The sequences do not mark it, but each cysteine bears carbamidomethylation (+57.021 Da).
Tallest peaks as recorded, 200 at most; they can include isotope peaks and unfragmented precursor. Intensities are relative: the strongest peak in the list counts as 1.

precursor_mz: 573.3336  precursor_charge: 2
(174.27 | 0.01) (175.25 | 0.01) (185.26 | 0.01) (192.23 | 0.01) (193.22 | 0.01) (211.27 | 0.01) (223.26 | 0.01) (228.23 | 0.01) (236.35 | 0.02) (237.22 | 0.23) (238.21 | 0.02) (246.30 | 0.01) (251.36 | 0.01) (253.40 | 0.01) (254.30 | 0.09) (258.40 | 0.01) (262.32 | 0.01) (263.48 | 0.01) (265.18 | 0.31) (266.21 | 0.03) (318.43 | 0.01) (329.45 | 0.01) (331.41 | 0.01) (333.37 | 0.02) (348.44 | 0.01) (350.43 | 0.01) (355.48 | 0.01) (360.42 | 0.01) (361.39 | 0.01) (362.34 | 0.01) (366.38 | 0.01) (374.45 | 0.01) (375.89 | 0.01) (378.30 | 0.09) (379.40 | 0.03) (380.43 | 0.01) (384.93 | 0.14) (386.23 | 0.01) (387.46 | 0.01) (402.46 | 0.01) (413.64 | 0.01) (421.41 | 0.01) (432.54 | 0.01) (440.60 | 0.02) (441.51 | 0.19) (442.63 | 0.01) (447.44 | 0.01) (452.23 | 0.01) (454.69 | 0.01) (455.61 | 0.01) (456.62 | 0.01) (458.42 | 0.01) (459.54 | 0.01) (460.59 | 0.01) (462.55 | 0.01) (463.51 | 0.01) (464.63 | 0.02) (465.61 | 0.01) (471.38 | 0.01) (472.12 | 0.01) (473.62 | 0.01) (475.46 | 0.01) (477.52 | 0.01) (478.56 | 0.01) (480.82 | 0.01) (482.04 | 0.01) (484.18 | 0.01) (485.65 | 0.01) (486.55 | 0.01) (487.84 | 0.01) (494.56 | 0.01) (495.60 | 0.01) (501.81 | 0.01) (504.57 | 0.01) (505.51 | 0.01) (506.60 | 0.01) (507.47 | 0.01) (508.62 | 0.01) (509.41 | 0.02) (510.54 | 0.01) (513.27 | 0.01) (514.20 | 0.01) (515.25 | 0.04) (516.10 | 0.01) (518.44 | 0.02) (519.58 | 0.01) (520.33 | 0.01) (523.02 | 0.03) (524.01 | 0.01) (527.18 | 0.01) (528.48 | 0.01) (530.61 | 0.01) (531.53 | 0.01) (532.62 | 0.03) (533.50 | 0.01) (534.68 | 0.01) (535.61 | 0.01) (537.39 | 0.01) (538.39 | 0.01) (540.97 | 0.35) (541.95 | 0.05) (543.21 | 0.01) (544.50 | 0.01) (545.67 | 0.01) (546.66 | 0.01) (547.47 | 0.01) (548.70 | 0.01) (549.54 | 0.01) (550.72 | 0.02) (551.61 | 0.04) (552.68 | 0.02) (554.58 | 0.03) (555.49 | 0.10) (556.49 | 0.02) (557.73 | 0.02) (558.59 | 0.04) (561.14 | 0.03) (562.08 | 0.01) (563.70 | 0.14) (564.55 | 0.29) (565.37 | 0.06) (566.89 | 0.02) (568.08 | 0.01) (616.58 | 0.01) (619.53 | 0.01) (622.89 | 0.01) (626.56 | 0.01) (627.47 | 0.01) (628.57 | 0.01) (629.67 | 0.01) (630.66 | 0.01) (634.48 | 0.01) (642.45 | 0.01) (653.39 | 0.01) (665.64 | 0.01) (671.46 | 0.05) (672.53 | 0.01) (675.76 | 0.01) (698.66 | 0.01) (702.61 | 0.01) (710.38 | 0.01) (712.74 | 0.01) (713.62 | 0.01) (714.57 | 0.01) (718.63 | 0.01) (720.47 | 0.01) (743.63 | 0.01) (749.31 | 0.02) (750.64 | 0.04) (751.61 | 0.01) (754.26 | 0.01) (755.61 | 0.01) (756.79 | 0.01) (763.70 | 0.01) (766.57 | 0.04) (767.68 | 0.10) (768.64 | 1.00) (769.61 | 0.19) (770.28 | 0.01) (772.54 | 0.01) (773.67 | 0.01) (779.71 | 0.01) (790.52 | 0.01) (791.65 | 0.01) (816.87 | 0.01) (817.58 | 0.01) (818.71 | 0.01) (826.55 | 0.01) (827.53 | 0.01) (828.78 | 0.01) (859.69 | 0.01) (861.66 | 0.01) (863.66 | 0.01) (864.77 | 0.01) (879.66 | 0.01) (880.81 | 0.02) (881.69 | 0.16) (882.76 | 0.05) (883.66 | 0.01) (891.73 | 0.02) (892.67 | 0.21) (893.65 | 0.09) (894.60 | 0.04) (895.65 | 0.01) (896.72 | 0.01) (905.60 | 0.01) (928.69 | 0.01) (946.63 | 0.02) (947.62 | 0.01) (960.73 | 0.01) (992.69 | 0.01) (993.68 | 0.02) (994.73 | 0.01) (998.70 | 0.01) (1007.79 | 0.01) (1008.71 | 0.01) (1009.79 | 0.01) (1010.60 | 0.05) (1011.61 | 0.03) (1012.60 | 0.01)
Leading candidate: TYIPPK(+6.02)GETK(+6.02)
Probability correct: 0.99
Alternatives: none close
Elemental formula: C40[13C]12H84N12O16; Theoretical neutral mass: 1144.6531 Da; Precursor mass error: -0.4 ppm; Cleavages seen: 6 of 9; Precursor neutral mass: 1144.653 Da; Residues whose order the peaks leave open: P5-E8
Ion assignments: 237.22 a2 or y2-NH3 | 254.30 y2 | 265.18 b2 | 378.30 b3 | 379.40 b3 iso1 | 384.93 y7++ | 441.51 y8++ | 523.02 y9++ | 564.55 precursor-H2O++ | 671.46 y6 | 672.53 y6 iso1 | 750.64 y7-H2O | 751.61 y7-H2O iso1 | 768.64 y7 | 769.61 y7 iso1 | 881.69 y8 | 882.76 y8 iso1 | 892.67 b8 | 893.65 b8 iso1 | 993.68 b9 | 994.73 b9 iso1

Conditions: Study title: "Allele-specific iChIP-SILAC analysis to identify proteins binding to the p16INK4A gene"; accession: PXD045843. Derived from Homo sapiens. Sample conditions: strain: HCT116; material: cells; treatment: anti-FLAG immunoprecipitation (iChIP of p16INK4A locus). Cleaved with trypsin. These are CID spectra acquired on LTQ Orbitrap Velos. Fragments were measured at unit resolution, so match them within 0.5 m/z.